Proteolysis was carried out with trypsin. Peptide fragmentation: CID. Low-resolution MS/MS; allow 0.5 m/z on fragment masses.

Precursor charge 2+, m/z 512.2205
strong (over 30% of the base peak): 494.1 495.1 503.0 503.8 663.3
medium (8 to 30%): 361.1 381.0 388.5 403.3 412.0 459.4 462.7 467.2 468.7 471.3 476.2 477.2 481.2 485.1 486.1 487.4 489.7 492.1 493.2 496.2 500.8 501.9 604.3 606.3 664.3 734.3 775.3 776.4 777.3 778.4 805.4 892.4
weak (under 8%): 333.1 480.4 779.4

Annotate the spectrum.
606.3: y6, 663.3: y7 +G, 805.4: y9 +AA, 403.3: y9++, 892.4: y10 +S, 361.1: b4, 333.1: a4, 734.3: y8 or b9, 503.0: precursor-H2O++, 664.3: y7 13C

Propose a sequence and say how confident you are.
MSAAGGGAMDR
Est. probability: 99%

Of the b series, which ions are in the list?
b4.

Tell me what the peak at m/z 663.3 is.
m/z: 663.3 | Ion: y7 | Description: the last 7 residues (GGGAMDR), charge 1+

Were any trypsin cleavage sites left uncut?
No.

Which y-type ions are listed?
y6, y7, y9 and y10.